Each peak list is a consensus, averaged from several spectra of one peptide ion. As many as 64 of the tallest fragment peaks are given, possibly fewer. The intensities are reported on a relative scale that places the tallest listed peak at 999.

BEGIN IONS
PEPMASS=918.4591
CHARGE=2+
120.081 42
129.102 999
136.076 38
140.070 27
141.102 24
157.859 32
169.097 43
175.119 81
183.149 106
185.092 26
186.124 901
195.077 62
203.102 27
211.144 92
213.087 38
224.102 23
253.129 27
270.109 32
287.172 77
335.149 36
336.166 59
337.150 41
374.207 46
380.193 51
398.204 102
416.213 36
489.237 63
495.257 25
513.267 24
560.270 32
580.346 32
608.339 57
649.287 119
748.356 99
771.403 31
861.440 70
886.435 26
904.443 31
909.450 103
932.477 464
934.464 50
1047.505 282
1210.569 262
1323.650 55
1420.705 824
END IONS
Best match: ETGKPIYN[Deamidated]AIVWQC[Carbamidomethyl]R
How sure: firm
Mods: deamidation on N8 and carbamidomethylation on C14
Backbone bonds with an ion: 10 of 14
Protein's organism: Escherichia coli
Marked peaks: 136.076 (imm. Y), 175.119 (y1), 183.149 (internal PI-CO), 186.124 (internal GK), 203.102 (a2), 211.144 (internal PI), 213.087 (b2-H2O), 270.109 (b3-H2O), 287.172 (internal TGK), 335.149 (y2), 374.207 (internal PIY), 398.204 (b4-H2O), 416.213 (b4), 489.237 (internal PIYN[Deamidated]), 495.257 (b5-H2O), 513.267 (b5), 560.270 (internal PIYN[Deamidated]A), 608.339 (b6-H2O), 649.287 (y4), 748.356 (y5), 771.403 (b7-H2O), 861.440 (y6), 886.435 (b8-H2O), 904.443 (b8), 909.450 (p-H2O^2), 932.477 (y7), 1047.505 (y8), 1210.569 (y9), 1323.650 (y10), 1420.705 (y11)

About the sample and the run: The material is from Escherichia coli. Fragmentation used: HCD.